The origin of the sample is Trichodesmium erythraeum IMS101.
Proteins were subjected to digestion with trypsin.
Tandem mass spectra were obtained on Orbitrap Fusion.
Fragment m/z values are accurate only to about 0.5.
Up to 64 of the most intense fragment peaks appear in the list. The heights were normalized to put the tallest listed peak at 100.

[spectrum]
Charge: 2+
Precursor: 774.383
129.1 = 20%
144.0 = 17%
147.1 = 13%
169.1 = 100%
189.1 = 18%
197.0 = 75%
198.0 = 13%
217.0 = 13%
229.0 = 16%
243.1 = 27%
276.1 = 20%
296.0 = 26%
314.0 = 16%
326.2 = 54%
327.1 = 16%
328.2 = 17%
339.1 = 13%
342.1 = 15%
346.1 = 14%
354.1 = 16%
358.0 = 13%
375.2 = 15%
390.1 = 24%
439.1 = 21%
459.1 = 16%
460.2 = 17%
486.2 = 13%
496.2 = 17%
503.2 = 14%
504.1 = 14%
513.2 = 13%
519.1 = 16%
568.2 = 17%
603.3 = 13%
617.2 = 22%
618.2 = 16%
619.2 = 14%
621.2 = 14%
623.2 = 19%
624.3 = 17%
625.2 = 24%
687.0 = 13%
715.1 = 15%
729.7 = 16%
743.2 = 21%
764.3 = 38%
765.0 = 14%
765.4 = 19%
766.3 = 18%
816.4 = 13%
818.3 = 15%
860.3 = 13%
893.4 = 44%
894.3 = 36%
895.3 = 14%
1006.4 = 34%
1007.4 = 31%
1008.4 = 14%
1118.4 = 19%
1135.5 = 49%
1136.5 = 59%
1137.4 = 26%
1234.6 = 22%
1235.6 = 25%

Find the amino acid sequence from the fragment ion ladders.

A neutral mass of 1546.751 Da follows from the precursor at m/z 774.383 with charge 2+.

y series, read from the C-terminus, beginning at water plus a proton (19.018):
y1 147.1: +128.1 = K/Q
y2 276.1: +129.0 = E
y3 375.2: +99.1 = V
y4 503.2: +128.0 = K/Q
y5 617.2: +114.0 = N
y6 764.3: +147.1 = F
y7 893.4: +129.1 = E
y8 1006.4: +113.0 = L/I
y9 1135.5: +129.1 = E
y10 1234.6: +99.1 = V
End of the y ladder to MH+: 313.2 = residues not identified by this step

The b ions, taken from the N-terminus, build up from a proton (1.007):
b2 217.0: +216.0 = a gap, perhaps D + T, or E + S
b3 314.0: +97.0 = P

Partial sequence: <gap 216.0>PVELEFN(K/Q)VE(K/Q). Leu and Ile weigh the same, so both are written L.

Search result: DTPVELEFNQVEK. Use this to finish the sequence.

216.0 = DT (calculated 216.075)
Total: 1546.752 Da calculated, 1546.751 Da from the precursor.

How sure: 99%
Peak identities: 1135.5: y9 | 893.4: y7 | 764.3: y6 | 1006.4: y8 | 296.0: b3-H2O | 1234.6: y10 | 617.2: y5 | 129.1: y1-H2O | 276.1: y2 | 1118.4: y9-NH3 | 189.1: a2 | 568.2: y9(2+) | 314.0: b3 | 375.2: y3 | 503.2: y4 | 486.2: y4-NH3 | 217.0: b2 | 147.1: y1